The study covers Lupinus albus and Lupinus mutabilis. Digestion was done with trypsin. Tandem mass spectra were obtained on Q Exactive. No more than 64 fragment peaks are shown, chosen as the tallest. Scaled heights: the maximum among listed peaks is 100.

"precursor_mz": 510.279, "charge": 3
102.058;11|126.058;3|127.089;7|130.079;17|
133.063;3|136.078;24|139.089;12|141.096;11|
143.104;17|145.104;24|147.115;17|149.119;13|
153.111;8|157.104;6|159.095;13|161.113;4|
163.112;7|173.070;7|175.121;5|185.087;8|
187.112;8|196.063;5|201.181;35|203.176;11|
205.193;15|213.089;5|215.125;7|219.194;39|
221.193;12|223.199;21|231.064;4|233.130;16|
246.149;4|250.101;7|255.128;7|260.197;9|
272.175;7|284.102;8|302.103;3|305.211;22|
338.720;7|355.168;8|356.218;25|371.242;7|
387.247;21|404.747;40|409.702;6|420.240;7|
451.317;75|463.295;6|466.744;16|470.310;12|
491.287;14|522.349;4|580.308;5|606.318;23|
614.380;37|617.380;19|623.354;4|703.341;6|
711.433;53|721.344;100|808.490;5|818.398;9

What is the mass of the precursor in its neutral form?
1527.815 Da [(m/z − 1.00728) × 3].

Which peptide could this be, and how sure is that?
(+304.21)-WDDPPYK(+304.21), probability 99%

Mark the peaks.
451.317 y1 | 614.380 y2 | 711.433 y3 | 356.218 y3²⁺ | 808.490 y4 | 404.747 y4²⁺ | 491.287 b1 | 606.318 b2 | 721.344 b3 | 818.398 b4 | 703.341 b3-H2O | 463.295 a1 | 305.211 cleaved tag

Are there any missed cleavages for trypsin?
There are none.